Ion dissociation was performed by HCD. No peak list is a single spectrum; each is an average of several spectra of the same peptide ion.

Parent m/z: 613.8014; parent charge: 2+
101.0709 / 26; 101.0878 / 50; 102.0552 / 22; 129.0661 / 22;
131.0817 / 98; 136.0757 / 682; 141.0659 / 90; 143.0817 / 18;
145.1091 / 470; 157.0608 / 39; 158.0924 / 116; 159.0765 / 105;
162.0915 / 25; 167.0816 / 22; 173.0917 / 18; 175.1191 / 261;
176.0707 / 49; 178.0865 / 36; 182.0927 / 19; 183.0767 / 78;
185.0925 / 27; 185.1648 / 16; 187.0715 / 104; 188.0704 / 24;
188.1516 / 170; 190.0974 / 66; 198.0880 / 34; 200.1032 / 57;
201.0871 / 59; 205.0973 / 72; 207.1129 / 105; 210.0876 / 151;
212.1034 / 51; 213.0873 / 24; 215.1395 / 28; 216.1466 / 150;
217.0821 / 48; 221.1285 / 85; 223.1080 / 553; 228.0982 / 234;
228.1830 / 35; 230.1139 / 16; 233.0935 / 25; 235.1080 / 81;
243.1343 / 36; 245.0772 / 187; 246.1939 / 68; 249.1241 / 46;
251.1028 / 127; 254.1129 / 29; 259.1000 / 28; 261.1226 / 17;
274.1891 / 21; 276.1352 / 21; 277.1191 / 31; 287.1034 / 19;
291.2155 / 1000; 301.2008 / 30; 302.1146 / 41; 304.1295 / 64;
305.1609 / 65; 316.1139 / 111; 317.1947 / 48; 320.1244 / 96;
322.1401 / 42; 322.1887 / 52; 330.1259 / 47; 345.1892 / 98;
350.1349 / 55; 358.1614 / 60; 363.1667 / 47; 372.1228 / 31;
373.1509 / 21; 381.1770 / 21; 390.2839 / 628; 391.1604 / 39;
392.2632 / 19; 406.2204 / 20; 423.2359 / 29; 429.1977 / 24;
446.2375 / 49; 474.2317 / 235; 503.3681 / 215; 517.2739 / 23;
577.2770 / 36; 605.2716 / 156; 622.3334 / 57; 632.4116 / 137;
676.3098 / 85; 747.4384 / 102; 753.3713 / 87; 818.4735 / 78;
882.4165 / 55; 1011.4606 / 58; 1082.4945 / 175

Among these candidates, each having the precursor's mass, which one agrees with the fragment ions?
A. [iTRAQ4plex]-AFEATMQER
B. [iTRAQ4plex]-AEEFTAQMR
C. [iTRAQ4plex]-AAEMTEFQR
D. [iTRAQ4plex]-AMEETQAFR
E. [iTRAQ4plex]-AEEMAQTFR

[iTRAQ4plex]-AEEMAQTFR, candidate E.

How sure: firm
Ions assigned: 101.0709 = immonium Q; 102.0552 = immonium E; 145.1091 = cleaved tag; 158.0924 = y1-17; 175.1191 = y1; 188.1516 = a1; 216.1466 = b1; 305.1609 = y2-17; 317.1947 = a2; 322.1887 = y2; 345.1892 = b2; 423.2359 = y3; 446.2375 = a3; 474.2317 = b3; 577.2770 = a4; 605.2716 = b4; 622.3334 = y5; 676.3098 = b5; 753.3713 = y6; 882.4165 = y7; 1011.4606 = y8